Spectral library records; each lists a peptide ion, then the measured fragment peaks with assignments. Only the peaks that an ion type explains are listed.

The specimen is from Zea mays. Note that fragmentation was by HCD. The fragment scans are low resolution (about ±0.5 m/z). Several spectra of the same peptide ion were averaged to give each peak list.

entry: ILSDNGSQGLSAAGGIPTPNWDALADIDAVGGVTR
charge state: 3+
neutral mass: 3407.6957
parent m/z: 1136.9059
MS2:
(175.10, 17) [y1]
(199.07, 31) [a2]
(276.11, 17) [y2]
(432.15, 21) [y4]
(489.25, 40) [y5]
(659.32, 53) [y7]
(669.28, 17) [b7-H2O]
(774.38, 60) [y8]
(885.58, 87) [y17++]
(887.43, 34) [y9]
(957.47, 15) [a10]
(984.59, 100) [y19++]
(1002.36, 66) [y10]
(1003.47, 33) [y10 iso1]
(1073.50, 63) [y11]
(1074.48, 18) [y11 iso1]
(1186.50, 54) [y12]
(1187.37, 24) [y12 iso1]
(1257.56, 35) [y13]
(1258.69, 24) [y13 iso1]
(1372.74, 16) [y14]
Match probability: 99%